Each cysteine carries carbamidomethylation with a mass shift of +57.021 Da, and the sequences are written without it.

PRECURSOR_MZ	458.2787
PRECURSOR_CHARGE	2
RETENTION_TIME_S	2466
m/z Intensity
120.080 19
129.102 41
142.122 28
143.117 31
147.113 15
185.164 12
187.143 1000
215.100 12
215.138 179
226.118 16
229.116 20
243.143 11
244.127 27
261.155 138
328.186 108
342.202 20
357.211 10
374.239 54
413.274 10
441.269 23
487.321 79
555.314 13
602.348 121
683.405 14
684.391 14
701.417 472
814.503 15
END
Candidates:
  TIVDLLNK	near certain, 99%
PTMs: none; Chemical formula: C41H74N10O13; Share of listed intensity explained: 95%; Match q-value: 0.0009; Source protein: Glutaredoxin 3 (glrx-3, H2KZJ5); Neutral mass: 914.543 Da
Identified fragments: 129.10 [y_1-H2O], 147.11 [y_1], 187.14 [a_2], 215.10 [VD internal], 215.14 [b_2], 229.12 [DL internal], 243.14 [y_2-H2O], 244.13 [y_2-NH3], 261.16 [y_2], 328.19 [IVD internal], 342.20 [DLL internal], 357.21 [y_3-NH3], 374.24 [y_3], 441.27 [IVDL internal], 487.32 [y_4], 602.35 [y_5], 683.41 [y_6-H2O], 684.39 [y_6-NH3], 701.42 [y_6], 814.50 [y_7]

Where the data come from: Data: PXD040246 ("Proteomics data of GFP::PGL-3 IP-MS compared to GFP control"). The analysed material came from Caenorhabditis elegans. Recorded for this sample: material: embryos; treatment: heat stress (26 °C); extract: GFP-Trap immunoprecipitation. Protein digestion was performed with trypsin. Spectra were recorded on Orbitrap Exploris 480 using HCD fragmentation.